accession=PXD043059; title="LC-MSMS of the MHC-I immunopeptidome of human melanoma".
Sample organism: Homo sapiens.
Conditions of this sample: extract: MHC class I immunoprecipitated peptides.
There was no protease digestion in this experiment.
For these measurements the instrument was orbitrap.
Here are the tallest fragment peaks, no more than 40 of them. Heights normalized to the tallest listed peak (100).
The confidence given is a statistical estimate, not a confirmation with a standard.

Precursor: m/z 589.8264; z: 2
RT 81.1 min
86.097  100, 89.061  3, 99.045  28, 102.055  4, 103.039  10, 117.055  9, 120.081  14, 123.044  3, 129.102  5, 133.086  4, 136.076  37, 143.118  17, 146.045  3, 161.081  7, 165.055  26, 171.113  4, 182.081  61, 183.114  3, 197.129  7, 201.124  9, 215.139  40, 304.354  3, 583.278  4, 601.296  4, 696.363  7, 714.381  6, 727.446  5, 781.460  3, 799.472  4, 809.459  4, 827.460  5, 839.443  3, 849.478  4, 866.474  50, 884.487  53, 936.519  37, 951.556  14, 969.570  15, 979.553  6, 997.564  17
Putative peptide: EISDRLIGIY
Match probability: 99%
Also possible: n/a
Modified residues: none | Intensity explained: 77% | Bond coverage: 7 of 9 | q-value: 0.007 | Order taken from the database: E1-I2, D4-R5
Fragment ions: 86.097 [L/I immonium]; 182.081 [y1]; 884.487 [b8]; 866.474 [b8-H2O]; 215.139 [a2]; 136.076 [Y immonium]; 936.519 [y8]; 997.564 [b9]; 143.118 [internal-IG-CO]; 969.570 [a9]; 201.124 [internal-IS]; 696.363 [b6-H2O]; 979.553 [b9-H2O]; 714.381 [b6]; 827.460 [b7]; 601.296 [b5]; 809.459 [b7-H2O]; 171.113 [internal-IG]; 583.278 [b5-H2O]; 102.055 [a1]; 799.472 [a7]; 849.478 [y7]; 183.114 [internal-IS-H2O]